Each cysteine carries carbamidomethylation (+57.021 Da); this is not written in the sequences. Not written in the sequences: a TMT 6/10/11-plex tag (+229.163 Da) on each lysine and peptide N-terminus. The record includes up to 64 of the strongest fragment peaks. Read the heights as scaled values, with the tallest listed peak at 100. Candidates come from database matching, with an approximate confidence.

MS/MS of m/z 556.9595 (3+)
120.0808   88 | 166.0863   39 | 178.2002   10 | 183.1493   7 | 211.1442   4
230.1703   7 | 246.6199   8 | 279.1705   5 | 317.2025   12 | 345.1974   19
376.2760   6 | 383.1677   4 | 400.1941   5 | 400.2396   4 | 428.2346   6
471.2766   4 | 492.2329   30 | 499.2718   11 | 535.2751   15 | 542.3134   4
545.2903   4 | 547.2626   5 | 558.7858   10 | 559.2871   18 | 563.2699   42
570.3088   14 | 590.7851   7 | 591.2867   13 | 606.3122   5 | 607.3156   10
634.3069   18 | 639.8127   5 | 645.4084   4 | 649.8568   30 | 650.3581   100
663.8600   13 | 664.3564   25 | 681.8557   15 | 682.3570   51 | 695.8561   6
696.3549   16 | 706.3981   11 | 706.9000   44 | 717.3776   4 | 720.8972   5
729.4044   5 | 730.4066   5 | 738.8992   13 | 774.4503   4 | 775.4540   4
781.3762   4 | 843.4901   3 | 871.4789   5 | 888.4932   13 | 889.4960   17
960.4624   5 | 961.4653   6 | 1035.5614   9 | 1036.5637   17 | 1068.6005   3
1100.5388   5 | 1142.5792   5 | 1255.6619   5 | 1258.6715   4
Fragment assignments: y1 +F at 166.0863, y2 +I at 279.1705, y5 +RPI at 645.4084, y6 +E at 774.4503, y7 +N at 888.4932, y8 +F at 1035.5614, b1 +D at 345.1974, b2 +M(+15.99) at 492.2329, b3 +A at 563.2699, b4 +A at 634.3069, b5 +F at 781.3762, b8 2+ +NER at 590.7851, b10 2+ +PI at 695.8561, y9-NH3 2+ at 545.2903, b2-CH4SO at 428.2346, b3-CH4SO at 499.2718, b4-CH4SO at 570.3088, b5-CH4SO at 717.3776, b7-CH4SO at 960.4624, a1 at 317.2025, a3 at 535.2751, a4 at 606.3122, NER internal at 400.1941, FNER internal at 547.2626, F immonium at 120.0808, intact tag at 230.1703
Peptide: DM(+15.99)AAFNERPIIF
Chance of being right: 99%
Monoisotopic mass: 1667.8544 Da
Error: +1.3 ppm
Matched intensity: 43%
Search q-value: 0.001
Taxon: Mus musculus
Residues whose order the peaks leave open: P9-I10

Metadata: Sample: Mus musculus. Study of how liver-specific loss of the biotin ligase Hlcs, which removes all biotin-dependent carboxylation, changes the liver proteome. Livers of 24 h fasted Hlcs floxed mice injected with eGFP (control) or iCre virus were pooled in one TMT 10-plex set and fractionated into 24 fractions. Sample details: run type: fraction series; material: liver; genotype: Hlcs floxed; time: 24 h fasted; tmt mix: eGFP-injected control and iCre-injected Hlcs liver knockout; fraction: 15. Digestion was done with trypsin. Fragmentation was carried out by HCD, with Orbitrap Fusion Lumos as the instrument.